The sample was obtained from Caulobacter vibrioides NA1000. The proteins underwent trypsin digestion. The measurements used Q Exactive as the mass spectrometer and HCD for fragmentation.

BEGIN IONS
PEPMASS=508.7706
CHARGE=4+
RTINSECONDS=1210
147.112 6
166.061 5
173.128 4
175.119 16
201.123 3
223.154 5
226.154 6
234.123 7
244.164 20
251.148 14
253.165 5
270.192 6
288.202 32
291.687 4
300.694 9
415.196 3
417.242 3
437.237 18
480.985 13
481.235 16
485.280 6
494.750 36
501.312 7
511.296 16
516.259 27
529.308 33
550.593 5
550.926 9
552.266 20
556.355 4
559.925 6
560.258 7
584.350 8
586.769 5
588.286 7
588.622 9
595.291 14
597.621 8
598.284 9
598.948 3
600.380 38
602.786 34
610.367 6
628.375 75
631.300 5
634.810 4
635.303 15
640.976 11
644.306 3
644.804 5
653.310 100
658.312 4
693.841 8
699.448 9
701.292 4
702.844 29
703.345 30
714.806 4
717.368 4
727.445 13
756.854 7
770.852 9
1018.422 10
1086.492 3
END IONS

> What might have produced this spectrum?
LRTGTVVTTDDRNWELR, very strong

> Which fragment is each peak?
y1 +R	175.119
y2 +L	288.202
y3 +E	417.242
y5 +NW	717.368
y6(2+) +R	437.237
y7(2+) +D	494.750
y8(2+) +D	552.266
y9(2+) +T	602.786
y10(2+) +T	653.310
y11(2+) +V	702.844
b2 +LR	270.192
b5 +TGT	529.308
b6 +V	628.375
b7 +V	727.445
y8-17	1086.492
y10-18(2+)	644.306
y11-18(2+)	693.841
b2-17	253.165
b5-18	511.296
b6-18	610.367
a5	501.312
a6	600.380
a7	699.448
TV-28 internal	173.128
TV internal	201.123
y10-18(2+) 13C	644.804
y11(2+) 13C	703.345

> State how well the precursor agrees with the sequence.
The deviation from the calculated m/z of 508.7697 is +1.7 ppm.

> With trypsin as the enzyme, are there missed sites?
The sequence shows 2: after R2 and R12.

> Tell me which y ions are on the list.
y1, y2, y3, y5, y6, y7, y8, y9, y10 and y11.

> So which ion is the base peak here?
The ion y10(2+) accounts for m/z 653.310: the last 10 residues (TTDDRNWELR), charge 2+.